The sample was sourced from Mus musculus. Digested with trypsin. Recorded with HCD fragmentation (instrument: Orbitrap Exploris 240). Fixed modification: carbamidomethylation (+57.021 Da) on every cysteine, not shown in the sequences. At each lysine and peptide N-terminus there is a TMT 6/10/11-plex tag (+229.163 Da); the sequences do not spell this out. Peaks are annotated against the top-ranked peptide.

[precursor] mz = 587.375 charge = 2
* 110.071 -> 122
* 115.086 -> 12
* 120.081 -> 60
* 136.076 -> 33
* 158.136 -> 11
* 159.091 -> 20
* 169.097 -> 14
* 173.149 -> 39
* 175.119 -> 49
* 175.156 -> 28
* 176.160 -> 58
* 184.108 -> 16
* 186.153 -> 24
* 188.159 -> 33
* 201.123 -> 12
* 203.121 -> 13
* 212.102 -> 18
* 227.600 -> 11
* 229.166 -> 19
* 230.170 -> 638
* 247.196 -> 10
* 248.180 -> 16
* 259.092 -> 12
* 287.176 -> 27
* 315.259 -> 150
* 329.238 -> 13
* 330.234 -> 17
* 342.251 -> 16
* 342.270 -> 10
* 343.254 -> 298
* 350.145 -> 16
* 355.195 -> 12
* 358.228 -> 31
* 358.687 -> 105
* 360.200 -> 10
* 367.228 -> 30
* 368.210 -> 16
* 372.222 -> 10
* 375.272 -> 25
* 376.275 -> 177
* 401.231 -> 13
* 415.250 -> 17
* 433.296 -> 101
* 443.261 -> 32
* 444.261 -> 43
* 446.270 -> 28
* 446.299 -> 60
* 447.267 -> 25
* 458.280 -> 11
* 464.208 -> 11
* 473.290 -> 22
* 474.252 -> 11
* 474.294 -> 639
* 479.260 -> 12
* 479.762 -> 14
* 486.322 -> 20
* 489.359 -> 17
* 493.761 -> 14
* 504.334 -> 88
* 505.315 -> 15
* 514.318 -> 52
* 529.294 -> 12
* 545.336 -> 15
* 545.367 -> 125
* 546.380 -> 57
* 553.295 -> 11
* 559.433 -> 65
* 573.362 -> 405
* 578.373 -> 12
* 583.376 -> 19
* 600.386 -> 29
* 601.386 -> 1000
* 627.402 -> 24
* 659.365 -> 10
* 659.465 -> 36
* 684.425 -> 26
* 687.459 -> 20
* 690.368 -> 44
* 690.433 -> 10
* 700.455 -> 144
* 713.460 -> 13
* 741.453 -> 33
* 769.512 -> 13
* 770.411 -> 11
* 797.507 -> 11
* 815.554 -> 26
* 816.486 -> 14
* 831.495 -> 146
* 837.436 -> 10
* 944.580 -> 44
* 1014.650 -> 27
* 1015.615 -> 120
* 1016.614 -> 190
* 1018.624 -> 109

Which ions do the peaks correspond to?
  601.386 y4
  474.294 b2
  230.170 whole tag
  573.362 b3
  343.254 b1
  376.275 y1
  315.259 a1
  831.495 y6
  700.455 y5
  545.367 a3
  433.296 y2
  504.334 y3
  446.299 a2
  741.453 b5
  486.322 y3-18
  583.376 y4-18
  169.097 int(PA)
  713.460 a5
  578.373 precursor-18^2

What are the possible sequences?
LMVPAGK (confidence 99%)